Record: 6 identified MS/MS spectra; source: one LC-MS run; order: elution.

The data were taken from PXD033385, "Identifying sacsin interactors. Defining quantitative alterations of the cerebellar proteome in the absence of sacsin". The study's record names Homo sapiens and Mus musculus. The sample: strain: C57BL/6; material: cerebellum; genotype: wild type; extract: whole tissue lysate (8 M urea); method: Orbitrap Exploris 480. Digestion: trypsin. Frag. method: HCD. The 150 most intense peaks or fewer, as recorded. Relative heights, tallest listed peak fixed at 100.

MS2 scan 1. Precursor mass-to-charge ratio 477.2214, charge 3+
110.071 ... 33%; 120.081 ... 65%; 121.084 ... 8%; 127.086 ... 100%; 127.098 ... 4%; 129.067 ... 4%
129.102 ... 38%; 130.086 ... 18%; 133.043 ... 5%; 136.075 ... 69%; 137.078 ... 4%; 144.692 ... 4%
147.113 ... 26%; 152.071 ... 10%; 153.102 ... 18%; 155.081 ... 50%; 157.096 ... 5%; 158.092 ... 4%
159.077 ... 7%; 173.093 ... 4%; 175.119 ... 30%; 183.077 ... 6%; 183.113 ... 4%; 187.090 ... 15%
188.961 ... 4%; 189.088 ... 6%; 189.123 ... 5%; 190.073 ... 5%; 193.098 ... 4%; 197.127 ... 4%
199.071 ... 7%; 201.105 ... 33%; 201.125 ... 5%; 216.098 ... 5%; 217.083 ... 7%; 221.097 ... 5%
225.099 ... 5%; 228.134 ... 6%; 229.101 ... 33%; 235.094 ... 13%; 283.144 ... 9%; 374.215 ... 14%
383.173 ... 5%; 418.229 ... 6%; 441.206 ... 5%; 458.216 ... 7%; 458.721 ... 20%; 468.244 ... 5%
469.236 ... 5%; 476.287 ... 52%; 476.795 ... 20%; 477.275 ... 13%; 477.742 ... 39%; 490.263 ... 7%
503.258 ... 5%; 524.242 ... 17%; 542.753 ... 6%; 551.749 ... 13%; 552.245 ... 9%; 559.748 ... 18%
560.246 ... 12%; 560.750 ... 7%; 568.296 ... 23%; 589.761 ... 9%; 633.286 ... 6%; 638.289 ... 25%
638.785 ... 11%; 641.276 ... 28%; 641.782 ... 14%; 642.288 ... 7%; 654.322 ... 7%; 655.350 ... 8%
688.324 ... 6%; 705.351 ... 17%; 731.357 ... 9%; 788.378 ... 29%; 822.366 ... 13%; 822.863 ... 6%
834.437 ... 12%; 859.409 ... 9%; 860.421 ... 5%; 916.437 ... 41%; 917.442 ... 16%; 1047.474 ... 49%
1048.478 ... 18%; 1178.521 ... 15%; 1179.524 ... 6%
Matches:
1. GPPMMGAGYGHGAAR | 99%
Peak annotations:
  110.07 Imm-H
  127.09 a2
  129.07 GA internal
  136.08 Imm-Y
  137.08 Imm-Y 13C
  155.08 b2
  158.09 y1-NH3
  175.12 y1
  201.11 PM-CO internal
  229.10 PM internal
  374.22 y4
  383.17 b4
  458.22 y14^3
  458.72 y10^2
  524.24 y11^2
  568.30 y6
  589.76 y12^2
  638.29 y13^2
  638.79 y13^2 13C
  731.36 y7
  788.38 y8
  859.41 y9
  916.44 y10
  917.44 y10 13C
  1047.47 y11
  1048.48 y11 13C
  1178.52 y12
  1179.52 y12 13C

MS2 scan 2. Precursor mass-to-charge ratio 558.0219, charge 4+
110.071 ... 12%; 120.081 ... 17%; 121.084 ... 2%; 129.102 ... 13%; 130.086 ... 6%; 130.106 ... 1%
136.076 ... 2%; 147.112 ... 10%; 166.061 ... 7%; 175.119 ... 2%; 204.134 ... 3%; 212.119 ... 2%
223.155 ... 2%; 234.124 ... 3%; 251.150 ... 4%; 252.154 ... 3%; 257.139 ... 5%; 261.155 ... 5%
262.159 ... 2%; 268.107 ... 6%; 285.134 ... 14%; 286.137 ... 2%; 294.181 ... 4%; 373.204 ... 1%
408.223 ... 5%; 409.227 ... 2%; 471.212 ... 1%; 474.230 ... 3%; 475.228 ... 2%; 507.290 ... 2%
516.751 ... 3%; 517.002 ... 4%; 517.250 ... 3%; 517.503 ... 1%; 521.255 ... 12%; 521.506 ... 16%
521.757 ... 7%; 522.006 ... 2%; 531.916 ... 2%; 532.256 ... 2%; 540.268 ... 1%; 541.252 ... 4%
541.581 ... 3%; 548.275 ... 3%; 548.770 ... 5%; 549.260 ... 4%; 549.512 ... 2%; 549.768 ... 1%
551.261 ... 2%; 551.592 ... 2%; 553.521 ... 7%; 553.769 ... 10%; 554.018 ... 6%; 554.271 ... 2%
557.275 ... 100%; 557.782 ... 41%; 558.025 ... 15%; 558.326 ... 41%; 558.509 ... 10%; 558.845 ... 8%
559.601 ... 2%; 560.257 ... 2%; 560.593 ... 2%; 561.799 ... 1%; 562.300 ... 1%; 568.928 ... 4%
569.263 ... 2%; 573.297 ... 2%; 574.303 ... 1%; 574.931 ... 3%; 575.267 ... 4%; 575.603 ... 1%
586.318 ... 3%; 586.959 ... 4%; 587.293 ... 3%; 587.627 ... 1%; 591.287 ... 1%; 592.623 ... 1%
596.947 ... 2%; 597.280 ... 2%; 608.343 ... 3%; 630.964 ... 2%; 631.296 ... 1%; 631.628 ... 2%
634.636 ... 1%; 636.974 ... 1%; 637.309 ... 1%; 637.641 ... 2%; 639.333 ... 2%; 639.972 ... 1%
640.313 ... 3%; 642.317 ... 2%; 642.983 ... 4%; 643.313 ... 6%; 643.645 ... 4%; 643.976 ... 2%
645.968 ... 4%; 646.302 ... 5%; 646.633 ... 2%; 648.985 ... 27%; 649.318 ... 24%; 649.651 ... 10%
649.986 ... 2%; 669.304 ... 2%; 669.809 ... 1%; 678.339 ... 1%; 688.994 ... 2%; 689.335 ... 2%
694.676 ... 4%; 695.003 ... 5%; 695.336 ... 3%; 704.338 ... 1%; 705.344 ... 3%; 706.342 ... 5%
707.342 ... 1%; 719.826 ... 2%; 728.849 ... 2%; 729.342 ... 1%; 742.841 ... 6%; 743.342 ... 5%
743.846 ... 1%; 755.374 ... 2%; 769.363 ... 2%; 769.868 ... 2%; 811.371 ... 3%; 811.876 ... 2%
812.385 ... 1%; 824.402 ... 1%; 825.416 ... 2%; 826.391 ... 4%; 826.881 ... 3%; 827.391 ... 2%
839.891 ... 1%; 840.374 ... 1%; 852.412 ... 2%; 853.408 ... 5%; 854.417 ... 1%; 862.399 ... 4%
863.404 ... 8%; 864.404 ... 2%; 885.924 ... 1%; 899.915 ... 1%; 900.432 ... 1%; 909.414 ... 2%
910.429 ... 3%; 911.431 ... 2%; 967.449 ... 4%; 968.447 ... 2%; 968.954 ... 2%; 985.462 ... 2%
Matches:
1. FHWGRENQRGSEHTVNFK | 99%
Peak annotations:
  110.07 Imm-H
  120.08 Imm-F
  121.08 Imm-F 13C
  129.10 y1-H2O
  130.09 y1-NH3
  130.11 y1-H2O 13C
  147.11 y1
  257.14 a2
  285.13 b2
  286.14 b2 13C
  294.18 y2
  373.20 y6^2
  408.22 y3
  409.23 y3 13C
  471.21 b3
  507.29 y4
  521.26 y17^4
  521.51 y17^4 13C
  521.76 y17^4 13C2
  522.01 y17^4 13C3
  541.25 b13^3
  553.52 precursor-H2O^4
  553.77 precursor-NH3^4
  554.02 precursor-NH3^4 13C
  554.27 precursor-NH3^4 13C2
  558.03 precursor^4
  574.93 b14^3
  575.27 b14^3 13C
  575.60 b14^3 13C2
  586.96 y15^3
  587.29 y15^3 13C
  587.63 y15^3 13C2
  608.34 y5
  643.31 y11-NH3^2
  645.97 b16^3
  646.30 b16^3 13C
  646.63 b16^3 13C2
  648.99 y16^3
  649.32 y16^3 13C
  649.65 y16^3 13C2
  649.99 y16^3 13C3
  694.68 y17^3
  742.84 b12^2
  743.34 b12^2 13C
  743.85 b12^2 13C2
  811.37 b13^2
  811.88 b13^2 13C
  812.39 b13^2 13C2
  909.41 b7-H2O

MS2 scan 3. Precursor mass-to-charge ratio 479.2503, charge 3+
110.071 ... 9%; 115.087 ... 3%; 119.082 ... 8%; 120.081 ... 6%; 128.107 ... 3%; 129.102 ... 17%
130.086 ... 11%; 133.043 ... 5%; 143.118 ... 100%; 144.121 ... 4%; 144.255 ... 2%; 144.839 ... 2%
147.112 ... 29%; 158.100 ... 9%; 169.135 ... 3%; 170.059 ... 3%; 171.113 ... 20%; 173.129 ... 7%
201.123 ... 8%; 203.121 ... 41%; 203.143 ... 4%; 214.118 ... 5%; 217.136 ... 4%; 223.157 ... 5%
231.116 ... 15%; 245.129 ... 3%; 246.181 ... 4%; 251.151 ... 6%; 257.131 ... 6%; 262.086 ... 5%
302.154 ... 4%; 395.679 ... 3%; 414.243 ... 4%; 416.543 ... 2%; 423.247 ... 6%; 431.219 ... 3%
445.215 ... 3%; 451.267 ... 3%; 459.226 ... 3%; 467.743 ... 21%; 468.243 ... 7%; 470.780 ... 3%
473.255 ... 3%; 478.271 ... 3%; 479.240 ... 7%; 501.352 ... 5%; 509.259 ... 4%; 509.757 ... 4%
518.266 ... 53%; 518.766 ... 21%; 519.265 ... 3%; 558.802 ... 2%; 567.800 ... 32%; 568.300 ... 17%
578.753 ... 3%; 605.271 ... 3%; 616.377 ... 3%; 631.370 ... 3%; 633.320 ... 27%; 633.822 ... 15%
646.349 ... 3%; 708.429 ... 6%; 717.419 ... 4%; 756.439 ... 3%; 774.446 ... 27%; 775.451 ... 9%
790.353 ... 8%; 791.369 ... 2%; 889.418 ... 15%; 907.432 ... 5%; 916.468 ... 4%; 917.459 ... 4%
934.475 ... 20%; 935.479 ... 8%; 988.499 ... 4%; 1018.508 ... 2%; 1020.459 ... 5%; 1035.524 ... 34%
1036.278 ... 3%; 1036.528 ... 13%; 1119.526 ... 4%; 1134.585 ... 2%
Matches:
1. GLMVTC(cam)GTDRVVK | 99%
Peak annotations:
  129.10 y1-H2O
  130.09 y1-NH3
  133.04 Imm-C(cam)
  143.12 a2
  144.12 a2 13C
  147.11 y1
  171.11 b2
  173.13 y3^2
  201.12 VT internal
  203.12 MV-CO internal
  217.14 LM-CO internal
  231.12 MV internal
  245.13 LM internal
  246.18 y2
  262.09 TC(cam) internal
  302.15 b3
  459.23 y8-NH3^2
  467.74 y8^2
  468.24 y8^2 13C
  501.35 y4
  509.26 y9-H2O^2
  509.76 y9-H2O^2 13C
  518.27 y9^2
  518.77 y9^2 13C
  519.27 y9^2 13C2
  567.80 y10^2
  568.30 y10^2 13C
  616.38 y5
  633.32 y11^2
  633.82 y11^2 13C
  717.42 y6
  756.44 y7-H2O
  774.45 y7
  775.45 y7 13C
  916.47 y8-H2O
  917.46 y8-NH3
  934.48 y8
  935.48 y8 13C
  1035.52 y9
  1036.53 y9 13C
  1134.59 y10

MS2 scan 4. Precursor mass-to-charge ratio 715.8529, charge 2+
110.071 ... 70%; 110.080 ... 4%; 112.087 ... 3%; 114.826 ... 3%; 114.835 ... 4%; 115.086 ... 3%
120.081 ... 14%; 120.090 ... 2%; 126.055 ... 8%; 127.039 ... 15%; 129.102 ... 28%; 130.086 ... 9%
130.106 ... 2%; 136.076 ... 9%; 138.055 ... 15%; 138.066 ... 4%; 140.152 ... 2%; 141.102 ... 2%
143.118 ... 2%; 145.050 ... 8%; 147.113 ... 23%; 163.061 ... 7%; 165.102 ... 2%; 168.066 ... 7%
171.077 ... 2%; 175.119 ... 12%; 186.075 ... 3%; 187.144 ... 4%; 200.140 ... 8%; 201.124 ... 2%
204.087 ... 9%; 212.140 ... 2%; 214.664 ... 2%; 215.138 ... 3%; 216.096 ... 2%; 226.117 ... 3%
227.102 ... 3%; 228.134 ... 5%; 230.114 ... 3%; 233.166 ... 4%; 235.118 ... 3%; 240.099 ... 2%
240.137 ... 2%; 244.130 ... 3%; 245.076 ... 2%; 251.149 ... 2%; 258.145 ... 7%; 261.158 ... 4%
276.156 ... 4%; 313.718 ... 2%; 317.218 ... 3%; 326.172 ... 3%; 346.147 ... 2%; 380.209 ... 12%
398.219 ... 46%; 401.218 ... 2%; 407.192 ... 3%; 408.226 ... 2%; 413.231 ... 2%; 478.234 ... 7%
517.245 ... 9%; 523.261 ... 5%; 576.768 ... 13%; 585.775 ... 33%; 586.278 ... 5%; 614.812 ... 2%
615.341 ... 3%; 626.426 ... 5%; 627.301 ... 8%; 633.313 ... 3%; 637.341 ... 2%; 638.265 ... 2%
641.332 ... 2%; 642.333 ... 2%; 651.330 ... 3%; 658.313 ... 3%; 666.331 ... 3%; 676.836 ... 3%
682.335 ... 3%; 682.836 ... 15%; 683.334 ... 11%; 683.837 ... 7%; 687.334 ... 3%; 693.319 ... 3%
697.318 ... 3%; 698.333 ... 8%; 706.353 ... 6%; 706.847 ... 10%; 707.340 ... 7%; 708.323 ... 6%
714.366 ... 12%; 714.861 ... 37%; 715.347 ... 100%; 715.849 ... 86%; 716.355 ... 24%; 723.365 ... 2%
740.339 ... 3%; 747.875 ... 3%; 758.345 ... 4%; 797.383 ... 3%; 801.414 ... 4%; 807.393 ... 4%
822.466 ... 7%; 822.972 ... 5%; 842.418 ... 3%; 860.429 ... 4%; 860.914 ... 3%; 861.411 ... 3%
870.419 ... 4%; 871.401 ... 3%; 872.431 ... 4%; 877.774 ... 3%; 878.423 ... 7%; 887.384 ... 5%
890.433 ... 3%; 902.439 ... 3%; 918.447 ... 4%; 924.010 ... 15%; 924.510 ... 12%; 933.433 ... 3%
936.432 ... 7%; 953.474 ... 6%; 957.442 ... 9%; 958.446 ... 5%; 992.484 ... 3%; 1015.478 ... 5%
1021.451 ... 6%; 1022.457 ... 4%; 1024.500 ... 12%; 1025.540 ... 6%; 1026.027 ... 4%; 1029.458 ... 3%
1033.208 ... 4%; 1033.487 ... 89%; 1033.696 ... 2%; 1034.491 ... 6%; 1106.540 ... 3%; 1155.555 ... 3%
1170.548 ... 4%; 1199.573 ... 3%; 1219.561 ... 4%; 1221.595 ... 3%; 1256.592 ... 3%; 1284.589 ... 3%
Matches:
1. FLHPEVTEAMEK | 99%
Peak annotations:
  110.07 Imm-H
  120.08 Imm-F
  129.10 y1-H2O
  130.09 y1-NH3
  130.11 y1-H2O 13C
  147.11 y1
  201.12 VT internal
  227.10 PE internal
  233.17 a2
  235.12 HP internal
  251.15 LH internal
  258.15 y2-H2O
  261.16 b2
  276.16 y2
  326.17 PEV internal
  346.15 y6-NH3^2
  380.21 b3-H2O
  398.22 b3
  407.19 y3
  478.23 y4
  517.25 y9^2
  576.77 y10-H2O^2
  585.78 y10^2
  586.28 y10^2 13C
  627.30 PEVTEA internal
  633.31 y11-H2O^2
  706.85 precursor-H2O^2
  707.34 precursor-NH3^2
  708.32 y6
  715.85 precursor^2
  716.36 precursor^2 13C
  807.39 y7
  936.43 y8
  953.47 b8
  1015.48 y9-H2O
  1024.50 b9
  1033.49 y9
  1034.49 y9 13C
  1155.56 b10
  1170.55 y10
  1256.59 a11
  1284.59 b11

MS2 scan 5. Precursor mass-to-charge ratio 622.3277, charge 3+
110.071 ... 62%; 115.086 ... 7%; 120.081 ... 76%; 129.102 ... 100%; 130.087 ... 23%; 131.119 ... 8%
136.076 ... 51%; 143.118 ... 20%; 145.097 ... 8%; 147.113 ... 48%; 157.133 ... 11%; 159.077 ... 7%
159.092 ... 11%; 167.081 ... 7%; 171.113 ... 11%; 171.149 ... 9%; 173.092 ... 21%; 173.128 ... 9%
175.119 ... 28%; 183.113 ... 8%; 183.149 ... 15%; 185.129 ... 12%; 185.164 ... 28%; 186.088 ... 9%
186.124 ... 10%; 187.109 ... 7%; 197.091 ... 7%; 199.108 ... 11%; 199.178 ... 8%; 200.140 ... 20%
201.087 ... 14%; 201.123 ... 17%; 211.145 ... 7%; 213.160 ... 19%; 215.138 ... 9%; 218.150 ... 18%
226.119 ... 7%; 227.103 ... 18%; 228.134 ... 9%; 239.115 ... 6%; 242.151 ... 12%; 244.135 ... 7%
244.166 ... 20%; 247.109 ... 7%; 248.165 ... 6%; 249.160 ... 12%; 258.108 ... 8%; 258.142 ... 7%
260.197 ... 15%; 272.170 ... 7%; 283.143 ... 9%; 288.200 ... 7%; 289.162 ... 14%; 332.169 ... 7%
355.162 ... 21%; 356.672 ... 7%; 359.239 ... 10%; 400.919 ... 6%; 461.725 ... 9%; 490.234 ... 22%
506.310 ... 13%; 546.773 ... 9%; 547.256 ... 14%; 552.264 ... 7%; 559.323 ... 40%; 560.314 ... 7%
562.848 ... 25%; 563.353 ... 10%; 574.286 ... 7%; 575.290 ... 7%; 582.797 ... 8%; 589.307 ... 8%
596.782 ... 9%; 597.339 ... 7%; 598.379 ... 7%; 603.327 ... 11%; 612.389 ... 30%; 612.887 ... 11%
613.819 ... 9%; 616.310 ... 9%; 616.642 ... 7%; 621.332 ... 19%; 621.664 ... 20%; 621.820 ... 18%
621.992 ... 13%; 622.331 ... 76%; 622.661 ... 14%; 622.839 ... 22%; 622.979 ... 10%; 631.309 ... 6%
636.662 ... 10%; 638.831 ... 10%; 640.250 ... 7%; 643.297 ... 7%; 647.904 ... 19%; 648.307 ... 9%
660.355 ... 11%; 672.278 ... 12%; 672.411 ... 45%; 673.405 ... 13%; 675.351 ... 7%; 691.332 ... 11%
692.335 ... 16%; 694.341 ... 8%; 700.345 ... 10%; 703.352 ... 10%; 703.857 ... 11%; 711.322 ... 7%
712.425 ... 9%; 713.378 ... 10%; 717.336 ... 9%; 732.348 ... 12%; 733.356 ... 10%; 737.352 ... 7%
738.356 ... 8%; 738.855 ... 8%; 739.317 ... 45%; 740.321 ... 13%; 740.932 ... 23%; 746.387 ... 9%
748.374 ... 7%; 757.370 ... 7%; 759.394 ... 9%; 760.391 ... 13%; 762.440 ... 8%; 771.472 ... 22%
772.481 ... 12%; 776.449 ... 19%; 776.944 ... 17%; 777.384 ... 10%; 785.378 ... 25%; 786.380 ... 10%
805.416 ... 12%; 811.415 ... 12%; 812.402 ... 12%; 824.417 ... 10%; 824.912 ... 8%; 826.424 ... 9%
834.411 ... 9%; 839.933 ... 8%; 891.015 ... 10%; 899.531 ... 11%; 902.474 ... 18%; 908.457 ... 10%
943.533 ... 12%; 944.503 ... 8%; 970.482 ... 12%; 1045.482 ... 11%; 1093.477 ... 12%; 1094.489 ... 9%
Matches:
1. QREEELHGILAELEAK | 99%
Peak annotations:
  110.07 Imm-H
  129.10 y1-H2O
  130.09 y1-NH3
  147.11 y1
  200.14 y2-H2O
  201.12 y2-NH3
  218.15 y2
  461.73 b7^2
  490.23 b8^2
  546.77 b9^2
  589.31 y5
  597.34 y11^2
  603.33 b10^2
  622.33 precursor^3
  622.66 precursor^3 13C
  638.83 b11^2
  660.36 y6
  694.34 b12-H2O^2
  703.35 b12^2
  703.86 b12^2 13C
  785.38 b6
  786.38 b6 13C
  824.42 b14^2
  824.91 b14^2 13C
  943.53 y9

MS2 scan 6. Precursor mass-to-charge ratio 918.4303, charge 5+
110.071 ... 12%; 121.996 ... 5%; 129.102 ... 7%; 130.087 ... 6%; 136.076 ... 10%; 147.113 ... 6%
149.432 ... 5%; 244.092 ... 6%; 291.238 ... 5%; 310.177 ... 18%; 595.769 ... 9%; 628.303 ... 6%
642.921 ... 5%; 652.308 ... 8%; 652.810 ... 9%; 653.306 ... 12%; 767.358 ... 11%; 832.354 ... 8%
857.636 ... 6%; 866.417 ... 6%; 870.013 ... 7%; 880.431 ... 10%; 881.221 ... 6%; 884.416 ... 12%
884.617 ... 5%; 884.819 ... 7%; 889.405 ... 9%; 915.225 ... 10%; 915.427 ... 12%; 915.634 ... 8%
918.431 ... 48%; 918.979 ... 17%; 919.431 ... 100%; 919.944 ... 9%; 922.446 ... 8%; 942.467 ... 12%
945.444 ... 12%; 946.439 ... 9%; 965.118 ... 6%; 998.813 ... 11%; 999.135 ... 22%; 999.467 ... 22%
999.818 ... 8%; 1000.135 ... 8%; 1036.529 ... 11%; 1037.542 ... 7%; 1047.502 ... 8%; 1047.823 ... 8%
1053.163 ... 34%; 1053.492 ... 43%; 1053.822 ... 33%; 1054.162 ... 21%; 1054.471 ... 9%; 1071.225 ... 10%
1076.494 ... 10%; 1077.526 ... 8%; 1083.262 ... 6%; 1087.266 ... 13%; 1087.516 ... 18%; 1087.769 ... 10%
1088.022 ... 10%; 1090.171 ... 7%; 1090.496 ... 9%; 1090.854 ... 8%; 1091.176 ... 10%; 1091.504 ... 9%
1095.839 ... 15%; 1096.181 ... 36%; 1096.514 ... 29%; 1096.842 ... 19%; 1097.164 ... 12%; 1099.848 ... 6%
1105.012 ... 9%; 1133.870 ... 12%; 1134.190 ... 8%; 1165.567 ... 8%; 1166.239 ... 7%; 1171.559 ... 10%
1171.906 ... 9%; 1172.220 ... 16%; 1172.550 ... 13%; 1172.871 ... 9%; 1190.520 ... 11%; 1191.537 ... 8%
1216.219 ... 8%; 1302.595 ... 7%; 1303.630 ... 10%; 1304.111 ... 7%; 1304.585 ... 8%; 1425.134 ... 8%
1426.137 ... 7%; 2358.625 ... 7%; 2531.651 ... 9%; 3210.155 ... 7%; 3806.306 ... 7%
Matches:
1. GDAPGRYDIMNLQYTEANRYDYVHVGTWHEGVLNIDDYK | 90%
Peak annotations:
  110.07 Imm-H
  129.10 y1-H2O
  130.09 y1-NH3
  136.08 Imm-Y
  147.11 y1
  244.09 b3
  310.18 y2
  595.77 b11^2
  628.30 y16^3
  652.31 b12^2
  652.81 b12^2 13C
  653.31 y5
  767.36 y6
  832.35 b8
  880.43 y7
  918.43 precursor^5
  945.44 b9
  946.44 b9 13C
  965.12 y24^3
  998.81 y25^3
  1036.53 y9
  1053.16 y26^3
  1053.49 y26^3 13C
  1053.82 y26^3 13C2
  1054.16 y26^3 13C3
  1076.49 b10
  1095.84 y27^3
  1096.18 b28^3
  1096.51 b28^3 13C
  1096.84 b28^3 13C2
  1165.57 y10
  1171.56 y29^3
  1190.52 b11
  1303.63 b12